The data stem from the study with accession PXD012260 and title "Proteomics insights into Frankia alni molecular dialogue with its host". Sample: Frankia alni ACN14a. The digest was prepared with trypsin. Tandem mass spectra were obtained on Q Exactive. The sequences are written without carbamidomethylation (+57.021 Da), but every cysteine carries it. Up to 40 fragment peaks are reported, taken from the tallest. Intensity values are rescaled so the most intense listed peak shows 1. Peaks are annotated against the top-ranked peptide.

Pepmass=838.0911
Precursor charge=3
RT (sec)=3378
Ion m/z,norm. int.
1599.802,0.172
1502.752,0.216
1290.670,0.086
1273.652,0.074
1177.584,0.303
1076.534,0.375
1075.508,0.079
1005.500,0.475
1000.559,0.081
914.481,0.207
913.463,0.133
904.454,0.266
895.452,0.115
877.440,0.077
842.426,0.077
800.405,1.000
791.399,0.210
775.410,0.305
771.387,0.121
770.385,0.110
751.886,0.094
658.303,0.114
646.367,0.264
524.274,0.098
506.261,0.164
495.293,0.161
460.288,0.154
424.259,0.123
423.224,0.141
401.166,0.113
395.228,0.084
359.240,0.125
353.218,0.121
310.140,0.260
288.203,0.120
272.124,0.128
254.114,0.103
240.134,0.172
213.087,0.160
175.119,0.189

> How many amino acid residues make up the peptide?
Number of residues: 24.

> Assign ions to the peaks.
175.12: y1 +R; 288.20: y2 +L; 359.24: y3 +A; 460.29: y4 +T; 646.37: y5 +W; 775.41: y6 +E; 904.45: y7 +E; 1005.50: y8 +T; 1076.53: y9 +A; 1177.58: y10 +T; 1290.67: y11 +I; 1502.75: y13 +PD; 1599.80: y14 +P; 800.41: y14^2; 658.30: b7; 771.39: b8 +L; 842.43: b9 +A; 913.46: b10 +A; 1273.65: y11-NH3; 791.40: y14-H2O^2; 272.12: b3-H2O; 401.17: b4-H2O; 895.45: b10-H2O; 213.09: PD internal; 240.13: PAA internal; 310.14: PPD internal; 353.22: PAAL internal; 423.22: PPDI internal; 424.26: PAALA internal; 495.29: PAALAA internal; 524.27: PPDIT internal

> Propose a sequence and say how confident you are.
1. STTEPAALAAPPDITATEEWTALR 0.99

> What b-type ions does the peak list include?
b7, b8, b9 and b10.

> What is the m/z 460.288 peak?
The ion y4 accounts for m/z 460.288: the last 4 residues (TALR), charge 1+.

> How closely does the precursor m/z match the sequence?
m/z calculated: 838.0904. Resulting error: +0.9 ppm.